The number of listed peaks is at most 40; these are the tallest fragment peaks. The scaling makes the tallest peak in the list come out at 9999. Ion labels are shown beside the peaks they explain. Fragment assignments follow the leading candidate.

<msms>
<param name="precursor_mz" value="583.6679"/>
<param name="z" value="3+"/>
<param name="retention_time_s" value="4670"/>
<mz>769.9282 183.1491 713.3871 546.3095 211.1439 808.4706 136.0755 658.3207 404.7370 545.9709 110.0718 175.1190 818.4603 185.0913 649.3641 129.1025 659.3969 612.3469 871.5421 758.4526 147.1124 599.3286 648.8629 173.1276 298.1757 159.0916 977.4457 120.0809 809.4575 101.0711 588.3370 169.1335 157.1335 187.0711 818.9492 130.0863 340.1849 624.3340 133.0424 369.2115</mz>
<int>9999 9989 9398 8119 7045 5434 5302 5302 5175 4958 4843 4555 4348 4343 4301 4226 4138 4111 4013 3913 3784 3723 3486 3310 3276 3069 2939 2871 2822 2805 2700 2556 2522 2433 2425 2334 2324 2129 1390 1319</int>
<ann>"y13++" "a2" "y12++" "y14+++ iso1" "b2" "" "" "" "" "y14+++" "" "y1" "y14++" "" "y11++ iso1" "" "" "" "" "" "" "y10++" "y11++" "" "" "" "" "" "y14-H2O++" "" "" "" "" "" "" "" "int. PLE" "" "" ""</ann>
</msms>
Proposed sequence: LPLEVTTRPIEEPVR
Chance of being right: 0.90
Elemental formula: C78H133N21O24
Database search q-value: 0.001
Protein match: ATPase MORC2A (Morc2a, Q69ZX6)
Order taken from the database: T6-V14

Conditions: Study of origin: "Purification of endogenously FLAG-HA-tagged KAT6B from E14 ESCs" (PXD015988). Species: Mus musculus. Sample conditions: strain: E14 embryonic stem cells; material: nuclear extract; genotype: endogenous N-terminal FLAG-HA-tagged Kat6b; treatment: FLAG affinity purification, bait KAT6B; extract: anti-FLAG pull-down eluate, in-gel trypsin digest. The sample was digested using trypsin. MS instrument: Orbitrap Fusion Lumos | fragmentation: HCD.